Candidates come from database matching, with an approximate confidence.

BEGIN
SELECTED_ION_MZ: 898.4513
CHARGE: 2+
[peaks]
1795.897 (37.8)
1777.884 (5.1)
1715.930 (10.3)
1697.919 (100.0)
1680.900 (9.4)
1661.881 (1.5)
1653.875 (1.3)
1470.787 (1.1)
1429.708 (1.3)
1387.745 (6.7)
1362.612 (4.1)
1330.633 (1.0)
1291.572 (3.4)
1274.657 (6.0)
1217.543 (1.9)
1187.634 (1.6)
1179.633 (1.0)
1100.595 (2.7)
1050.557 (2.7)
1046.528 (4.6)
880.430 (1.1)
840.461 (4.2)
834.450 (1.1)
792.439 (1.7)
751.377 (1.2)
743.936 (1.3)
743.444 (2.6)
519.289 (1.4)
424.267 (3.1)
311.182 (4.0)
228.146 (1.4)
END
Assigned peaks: [(519.289, "y(5)"), (1100.595, "y(10)"), (1187.634, "y(11)"), (1274.657, "y(12)"), (1387.745, "y(13)"), (228.146, "b(2)"), (1470.787, "y(14)-H3PO4"), (311.182, "b(3)-H3PO4"), (424.267, "b(4)-H3PO4"), (1179.633, "b(11)-H3PO4"), (1795.897, "precursor")]
Ranking:
1) RAT(ph)ISSPLELEGTVSR [probable, 90%]
Molecular formula: C72H127N22O29P | Theoretical neutral mass: 1794.8877 Da | Protein: BLOC-1-related complex subunit 6 (BORCS6, Q96GS4) | Protein positions: 194-209 | Taxon: Homo sapiens | Neutral mass: 1794.888 Da

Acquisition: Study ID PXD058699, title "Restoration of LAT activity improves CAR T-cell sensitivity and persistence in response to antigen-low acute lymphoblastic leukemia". The sample analysed here came from Homo sapiens. Protein digestion was performed with trypsin. Spectrometer: Q Exactive HF-X. The software merged each recognised isotope cluster into one peak at charge 1.